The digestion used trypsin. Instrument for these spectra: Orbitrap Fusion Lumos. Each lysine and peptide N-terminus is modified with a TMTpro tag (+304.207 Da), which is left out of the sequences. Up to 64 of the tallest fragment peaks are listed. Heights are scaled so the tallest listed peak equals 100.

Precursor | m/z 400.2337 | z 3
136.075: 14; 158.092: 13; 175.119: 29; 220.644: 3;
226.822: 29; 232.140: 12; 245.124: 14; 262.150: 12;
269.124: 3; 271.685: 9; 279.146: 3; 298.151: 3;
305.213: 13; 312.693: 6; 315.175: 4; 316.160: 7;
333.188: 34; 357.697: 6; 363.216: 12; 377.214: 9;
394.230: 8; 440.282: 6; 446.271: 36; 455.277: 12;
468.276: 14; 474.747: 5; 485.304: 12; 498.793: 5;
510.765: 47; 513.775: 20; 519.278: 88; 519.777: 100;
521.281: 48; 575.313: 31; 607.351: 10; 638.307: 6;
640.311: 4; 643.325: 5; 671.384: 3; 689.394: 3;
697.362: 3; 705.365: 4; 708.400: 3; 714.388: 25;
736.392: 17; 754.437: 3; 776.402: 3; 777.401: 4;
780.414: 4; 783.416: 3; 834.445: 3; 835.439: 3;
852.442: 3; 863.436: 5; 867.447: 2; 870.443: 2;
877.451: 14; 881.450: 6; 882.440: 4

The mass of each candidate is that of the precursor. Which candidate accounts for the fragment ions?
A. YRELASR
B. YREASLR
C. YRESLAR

A. Per candidate, the matched b and y ions number 8 for A, 6 for B and 6 for C.

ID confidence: 0.99
Fragment assignments: y4 (446.271), y3 (333.188), y5 (575.313), y1 (175.119), y6-NH3 (714.388), b3-NH3 (736.392), b1 (468.276), imm. Y (136.075), y2-NH3 (245.124), y1-NH3 (158.092), tag ion (305.213), y2 (262.150), b2-NH3 (607.351), b3²⁺ (377.214), p-H2O³⁺ (394.230), y3-NH3 (316.160), y6-NH3²⁺ (357.697), b2²⁺ (312.693), a1 (440.282), y3-H2O (315.175)